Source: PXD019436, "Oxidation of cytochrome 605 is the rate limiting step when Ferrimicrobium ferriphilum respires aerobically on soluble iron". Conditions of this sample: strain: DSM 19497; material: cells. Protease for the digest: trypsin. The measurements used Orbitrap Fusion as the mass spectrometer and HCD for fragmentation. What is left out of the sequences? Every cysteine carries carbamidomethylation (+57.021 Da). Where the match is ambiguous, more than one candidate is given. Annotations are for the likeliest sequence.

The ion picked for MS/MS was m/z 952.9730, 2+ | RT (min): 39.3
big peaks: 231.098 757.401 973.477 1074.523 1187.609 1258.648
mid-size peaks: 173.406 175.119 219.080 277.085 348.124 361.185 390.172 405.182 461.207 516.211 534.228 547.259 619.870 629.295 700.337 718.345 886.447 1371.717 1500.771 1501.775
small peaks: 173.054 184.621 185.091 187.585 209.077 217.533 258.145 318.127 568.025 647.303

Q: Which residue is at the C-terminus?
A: Arginine, R.

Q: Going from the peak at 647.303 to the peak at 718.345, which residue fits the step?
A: The distance between the peaks is 71.042, which fits the residue mass of alanine (A), 71.037.

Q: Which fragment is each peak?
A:
y1: 175.119
int(AM[Oxidation]): 219.080
b3: 258.145
int(M[Oxidation]E): 277.085
int(TSE): 318.127
int(AM[Oxidation]E): 348.124
y3: 361.185
int(M[Oxidation]EL): 390.172
b4: 405.182
int(AM[Oxidation]EL): 461.207
b5-H2O: 516.211
b5: 534.228
y4: 547.259
b6-H2O: 629.295
b6: 647.303
b7-H2O: 700.337
b7: 718.345
y6: 757.401
y7: 886.447
y8: 973.477
y9: 1074.523
y10: 1187.609
y11: 1258.648
y12: 1371.717
y13: 1500.771
y13 M+1: 1501.775

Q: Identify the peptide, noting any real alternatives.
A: SVAM[Oxidation]ELALTSEPIWADR
Confidence: firm, 99%

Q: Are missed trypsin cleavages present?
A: The peptide contains none.